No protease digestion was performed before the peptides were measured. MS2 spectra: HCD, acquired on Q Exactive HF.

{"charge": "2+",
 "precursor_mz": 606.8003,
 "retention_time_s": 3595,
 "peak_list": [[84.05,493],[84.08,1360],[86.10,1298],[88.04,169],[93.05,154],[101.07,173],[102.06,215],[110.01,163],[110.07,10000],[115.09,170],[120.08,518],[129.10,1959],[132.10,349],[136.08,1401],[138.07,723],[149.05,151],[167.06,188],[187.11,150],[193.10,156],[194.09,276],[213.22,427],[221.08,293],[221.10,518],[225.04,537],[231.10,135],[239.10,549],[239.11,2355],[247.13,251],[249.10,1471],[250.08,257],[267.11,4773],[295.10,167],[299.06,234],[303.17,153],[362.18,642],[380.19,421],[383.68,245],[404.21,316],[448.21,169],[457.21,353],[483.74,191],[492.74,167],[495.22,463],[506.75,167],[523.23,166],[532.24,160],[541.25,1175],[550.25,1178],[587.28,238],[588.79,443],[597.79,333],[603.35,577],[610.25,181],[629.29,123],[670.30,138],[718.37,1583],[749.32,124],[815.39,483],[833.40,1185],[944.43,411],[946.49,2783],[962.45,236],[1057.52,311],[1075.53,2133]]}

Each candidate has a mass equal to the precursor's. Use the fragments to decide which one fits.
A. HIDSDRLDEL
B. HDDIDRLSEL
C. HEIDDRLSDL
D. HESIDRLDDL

The answer is C, HEIDDRLSDL.

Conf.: very high
Annotated peaks: 84.05 -> imm E-H2O, 86.10 -> imm L/I, 88.04 -> imm D, 102.06 -> imm E, 110.07 -> imm H, 132.10 -> y1, 239.11 -> a2, 247.13 -> y2, 249.10 -> b2-H2O, 267.11 -> b2, 362.18 -> b3-H2O, 380.19 -> b3, 383.68 -> b6^2, 483.74 -> b8^2, 495.22 -> b4, 532.24 -> b9-H2O^2, 541.25 -> b9^2, 597.79 -> parent-H2O^2, 603.35 -> y5, 610.25 -> b5, 718.37 -> y6, 749.32 -> b6-NH3, 815.39 -> y7-H2O, 833.40 -> y7, 946.49 -> y8, 1057.52 -> y9-H2O, 1075.53 -> y9